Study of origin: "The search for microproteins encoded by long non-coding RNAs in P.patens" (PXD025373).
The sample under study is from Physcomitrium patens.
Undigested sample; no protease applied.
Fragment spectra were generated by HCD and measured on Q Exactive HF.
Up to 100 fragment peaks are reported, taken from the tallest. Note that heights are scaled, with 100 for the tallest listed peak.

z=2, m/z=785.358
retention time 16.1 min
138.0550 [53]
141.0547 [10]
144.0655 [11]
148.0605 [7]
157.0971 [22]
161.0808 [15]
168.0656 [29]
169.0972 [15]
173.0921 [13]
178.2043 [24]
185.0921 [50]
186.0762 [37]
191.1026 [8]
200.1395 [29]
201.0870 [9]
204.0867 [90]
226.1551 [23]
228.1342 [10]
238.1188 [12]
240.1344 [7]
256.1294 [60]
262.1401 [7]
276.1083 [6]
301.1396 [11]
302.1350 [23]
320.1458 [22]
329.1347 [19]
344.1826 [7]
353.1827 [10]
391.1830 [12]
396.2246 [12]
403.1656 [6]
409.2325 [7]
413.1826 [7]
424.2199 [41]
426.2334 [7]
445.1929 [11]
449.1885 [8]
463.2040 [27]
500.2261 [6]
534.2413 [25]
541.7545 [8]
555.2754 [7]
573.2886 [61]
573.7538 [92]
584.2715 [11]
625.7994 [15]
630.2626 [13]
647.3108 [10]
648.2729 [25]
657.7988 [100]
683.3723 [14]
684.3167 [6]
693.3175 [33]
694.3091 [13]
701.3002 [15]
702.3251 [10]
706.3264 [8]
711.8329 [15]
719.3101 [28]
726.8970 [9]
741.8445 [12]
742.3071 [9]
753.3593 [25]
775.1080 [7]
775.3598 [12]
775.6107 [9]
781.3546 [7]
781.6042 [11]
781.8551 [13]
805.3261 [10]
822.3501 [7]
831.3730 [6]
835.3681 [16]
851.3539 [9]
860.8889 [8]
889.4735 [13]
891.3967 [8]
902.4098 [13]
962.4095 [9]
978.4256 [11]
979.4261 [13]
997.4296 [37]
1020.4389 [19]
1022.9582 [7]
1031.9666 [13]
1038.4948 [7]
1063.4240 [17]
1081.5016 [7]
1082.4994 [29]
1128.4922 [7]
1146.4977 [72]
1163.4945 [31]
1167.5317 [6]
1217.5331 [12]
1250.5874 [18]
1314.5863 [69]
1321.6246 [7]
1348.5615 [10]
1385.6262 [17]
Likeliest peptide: SPAPAPM[Oxidation]AEEPKAEE, 99%
Calculated monoisotopic mass: 1568.7028 Da
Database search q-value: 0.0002
From protein: Uncharacterized protein (LOC112275815, A9SVQ5)
Protein positions: 30-44
Protein's organism: Physcomitrium patens
Order not shown by the fragments: P6-M7, P11-A13
Fragment matches: 148.0605: y1, 157.0971: a2, 169.0972: internal PA, 173.0921: internal AE-CO, 185.0921: b2, 200.1395: internal KA, 201.0870: internal AE, 226.1551: internal PK, 228.1342: a3, 238.1188: b3-H2O, 240.1344: internal APA, 256.1294: b3, 353.1827: b4, 396.2246: a5, 413.1826: internal PAPM[Oxidation], 424.2199: b5, 426.2334: internal EPKA, 541.7545: y10-CH4SO 2+, 555.2754: y5-H2O, 573.2886: y5, 573.7538: y10 2+, 625.7994: y12-CH4SO 2+, 647.3108: b13 2+, 657.7988: y12 2+, 684.3167: y6-H2O, 693.3175: y13 2+, 702.3251: y6, 711.8329: b14 2+, 741.8445: y14 2+, 753.3593: precursor-CH4SO 2+, 831.3730: y7, 902.4098: y8, 979.4261: b10-H2O, 997.4296: b10, 1082.4994: y10-CH4SO, 1128.4922: y10-H2O, 1146.4977: y10, 1217.5331: y11, 1250.5874: y12-CH4SO, 1314.5863: y12, 1321.6246: y13-CH4SO, 1385.6262: y13